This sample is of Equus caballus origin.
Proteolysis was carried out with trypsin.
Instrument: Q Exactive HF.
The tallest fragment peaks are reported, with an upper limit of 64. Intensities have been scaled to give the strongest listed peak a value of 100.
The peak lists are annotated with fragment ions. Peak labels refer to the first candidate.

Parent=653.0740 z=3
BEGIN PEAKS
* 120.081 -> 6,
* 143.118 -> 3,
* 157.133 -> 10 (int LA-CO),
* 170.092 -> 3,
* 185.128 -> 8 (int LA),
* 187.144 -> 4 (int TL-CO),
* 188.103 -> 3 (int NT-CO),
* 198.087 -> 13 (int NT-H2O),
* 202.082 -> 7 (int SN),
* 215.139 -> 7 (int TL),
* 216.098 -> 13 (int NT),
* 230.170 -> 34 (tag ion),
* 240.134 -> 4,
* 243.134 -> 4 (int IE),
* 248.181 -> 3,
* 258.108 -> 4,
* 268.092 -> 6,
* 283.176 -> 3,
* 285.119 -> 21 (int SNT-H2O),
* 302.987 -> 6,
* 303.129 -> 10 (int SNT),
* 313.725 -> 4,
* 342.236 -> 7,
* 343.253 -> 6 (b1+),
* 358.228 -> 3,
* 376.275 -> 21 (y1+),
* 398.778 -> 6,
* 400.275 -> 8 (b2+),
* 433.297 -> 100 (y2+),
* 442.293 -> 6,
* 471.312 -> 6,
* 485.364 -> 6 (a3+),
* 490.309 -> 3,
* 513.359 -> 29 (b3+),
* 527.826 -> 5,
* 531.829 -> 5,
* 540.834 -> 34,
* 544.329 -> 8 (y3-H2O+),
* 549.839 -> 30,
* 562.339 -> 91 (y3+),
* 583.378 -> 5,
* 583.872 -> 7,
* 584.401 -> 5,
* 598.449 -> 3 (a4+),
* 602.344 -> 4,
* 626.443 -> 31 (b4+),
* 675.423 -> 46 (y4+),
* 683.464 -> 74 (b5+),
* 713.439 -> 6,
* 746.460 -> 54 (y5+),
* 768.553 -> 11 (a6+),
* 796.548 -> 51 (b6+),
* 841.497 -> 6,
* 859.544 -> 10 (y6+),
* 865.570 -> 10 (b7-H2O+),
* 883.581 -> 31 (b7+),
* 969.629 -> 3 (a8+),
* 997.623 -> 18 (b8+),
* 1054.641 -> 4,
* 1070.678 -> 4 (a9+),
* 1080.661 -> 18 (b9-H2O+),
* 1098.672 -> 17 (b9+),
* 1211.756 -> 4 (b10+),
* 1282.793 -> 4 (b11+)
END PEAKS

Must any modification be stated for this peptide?
Yes. Mods: a TMT 6/10/11-plex tag on the N-terminus and a TMT 6/10/11-plex tag on K15.

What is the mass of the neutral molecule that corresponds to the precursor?
1956.200 Da, where the mass equals 3 times (m/z − 1.00728).

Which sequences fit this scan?
[TMT6plex]-LGLLGLSNTLAIEGK[TMT6plex] (99%)

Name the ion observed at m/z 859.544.
The m/z 859.544 peak is y6+, meaning the last 6 residues (LAIEGK), charge 1+.